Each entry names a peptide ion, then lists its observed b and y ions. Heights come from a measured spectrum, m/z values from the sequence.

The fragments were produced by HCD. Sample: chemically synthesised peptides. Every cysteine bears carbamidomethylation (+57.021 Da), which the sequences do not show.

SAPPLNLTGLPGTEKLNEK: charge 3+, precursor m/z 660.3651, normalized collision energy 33
147.113 9 y1
159.076 8 b2
256.129 6 b3
276.155 3 y2
390.198 7 y3
431.237 5 y7^2
459.748 3 y8^2
503.282 9 y4
508.275 100 y9^2
564.817 2 y10^2
580.309 3 b6
593.327 2 y11^2
631.377 12 y5
643.851 5 y12^2
693.393 40 b7
700.393 2 y13^2
757.415 4 y14^2
760.420 8 y6
861.468 7 y7
862.483 14 y16^2
911.009 20 y17^2
918.489 21 y8
1015.542 59 y9
1185.647 5 y11
1286.695 4 y12

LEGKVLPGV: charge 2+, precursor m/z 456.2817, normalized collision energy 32
118.086 23 y1
175.108 6 y2
243.134 35 b2
272.160 100 y3
385.245 25 y4
428.250 17 b4
527.319 77 b5
612.408 6 y6
640.403 35 b6
669.429 66 y7
794.477 12 b8
798.472 33 y8

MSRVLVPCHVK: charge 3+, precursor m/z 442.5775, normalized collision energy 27
147.113 4 y1
237.628 1 b4^2
246.181 2 y2
294.170 13 b5^2
320.665 44 y5^2
343.705 2 b6^2
370.200 2 y6^2
375.181 3 b3
383.240 9 y3
474.249 9 b4
543.271 11 y4
554.326 1 y9^2
587.333 83 b5
597.842 17 y10^2
640.324 100 y5
686.402 25 b6
739.392 3 y6

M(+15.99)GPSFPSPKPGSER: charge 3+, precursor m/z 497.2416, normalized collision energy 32
175.119 10 y1
205.064 14 b2
273.138 17 y5^2
302.117 1 b3
337.185 1 y6^2
385.711 12 y7^2
391.194 2 y3
429.227 20 y8^2
448.215 7 y4
473.229 2 b9^2
477.754 40 y9^2
536.217 3 b5
545.268 100 y5
551.288 21 y10^2
594.804 18 y11^2
643.330 32 y12^2
671.841 23 y13^2
673.363 5 y6
770.416 26 y7
857.448 8 y8
954.500 34 y9
1101.569 3 y10
1188.601 2 y11

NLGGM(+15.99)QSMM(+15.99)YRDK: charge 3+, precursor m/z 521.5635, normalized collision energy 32
147.113 17 y1
228.134 24 b2
262.140 4 y2
418.241 8 y3
430.194 3 y6^2
473.710 4 y7^2
489.213 12 b5
537.739 10 y8^2
581.304 12 y4
611.257 4 y9^2
639.767 15 y10^2
668.278 100 y11^2
724.820 4 y12^2
728.340 14 y5
859.380 14 y6
946.412 21 y7
1074.471 12 y8

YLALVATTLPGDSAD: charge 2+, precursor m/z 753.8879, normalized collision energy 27
134.045 3 y1
205.082 8 y2
277.155 7 b2
292.114 4 y3
348.192 12 b3
461.276 8 b4
560.344 8 b5
561.215 100 y6
631.381 6 b6
674.299 11 y7
732.429 3 b7
833.477 4 b8
876.395 3 y9
946.561 3 b9
947.432 2 y10

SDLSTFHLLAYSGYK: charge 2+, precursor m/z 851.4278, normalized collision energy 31
147.113 40 y1
203.066 28 b2
310.176 22 y2
316.150 31 b3
367.198 31 y3
403.182 13 b4
454.230 52 y4
526.282 33 y9^2
599.816 20 y10^2
617.293 42 y5
650.340 14 y11^2
651.298 6 b6
688.330 57 y6
693.856 41 y12^2
750.398 53 y13^2
788.357 43 b7
801.414 77 y7
807.912 11 y14^2
901.441 41 b8
914.498 83 y8
1014.525 34 b9
1051.557 100 y9
1085.563 35 b10
1198.625 56 y10
1248.626 13 b11
1299.673 27 y11
1335.658 4 b12
1386.705 37 y12
1392.679 12 b13
1555.743 5 b14